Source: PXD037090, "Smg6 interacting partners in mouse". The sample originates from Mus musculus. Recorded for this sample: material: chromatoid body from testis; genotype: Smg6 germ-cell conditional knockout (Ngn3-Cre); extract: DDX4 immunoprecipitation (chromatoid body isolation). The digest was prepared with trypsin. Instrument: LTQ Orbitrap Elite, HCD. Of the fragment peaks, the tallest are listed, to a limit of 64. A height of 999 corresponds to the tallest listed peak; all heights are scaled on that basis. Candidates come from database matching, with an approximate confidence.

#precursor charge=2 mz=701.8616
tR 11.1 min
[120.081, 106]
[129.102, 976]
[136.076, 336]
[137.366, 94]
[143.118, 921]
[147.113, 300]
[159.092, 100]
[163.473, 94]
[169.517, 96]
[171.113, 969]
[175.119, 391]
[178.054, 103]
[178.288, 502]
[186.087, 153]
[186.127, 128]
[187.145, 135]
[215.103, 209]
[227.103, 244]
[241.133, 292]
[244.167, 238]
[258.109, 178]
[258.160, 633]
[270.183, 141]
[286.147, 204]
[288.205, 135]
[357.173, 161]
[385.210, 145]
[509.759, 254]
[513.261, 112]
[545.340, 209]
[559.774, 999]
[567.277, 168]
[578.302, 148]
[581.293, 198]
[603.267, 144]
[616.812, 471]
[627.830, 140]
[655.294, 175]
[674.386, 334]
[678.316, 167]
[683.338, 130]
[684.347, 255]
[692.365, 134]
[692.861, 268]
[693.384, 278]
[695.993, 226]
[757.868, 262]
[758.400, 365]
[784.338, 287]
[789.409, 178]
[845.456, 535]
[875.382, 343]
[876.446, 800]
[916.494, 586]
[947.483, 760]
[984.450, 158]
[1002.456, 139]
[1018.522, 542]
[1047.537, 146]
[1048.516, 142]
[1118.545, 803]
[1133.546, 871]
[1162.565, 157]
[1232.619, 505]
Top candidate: AVVDAASDEERLK (prob. 99%)
Precursor error: -0.9 ppm
Matched intensity: 44%
Taxon: Mus musculus
Precursor neutral mass: 1401.709 Da
Order not shown by the fragments: A1-V2, E10-L12
Peaks accounted for: 147.113 y1 +K; 545.340 y4 +ERL; 674.386 y5 +E; 789.409 y6 +D; 876.446 y7 +S; 947.483 y8 +A; 1018.522 y9 +A; 509.759 y9^2; 1133.546 y10 +D; 567.277 y10^2; 1232.619 y11 +V; 616.812 y11^2; 171.113 b2 +AV; 270.183 b3 +V; 385.210 b4 +D; 129.102 y1-H2O; 143.118 a2; 692.861 precursor-H2O^2; 258.109 internal-DAA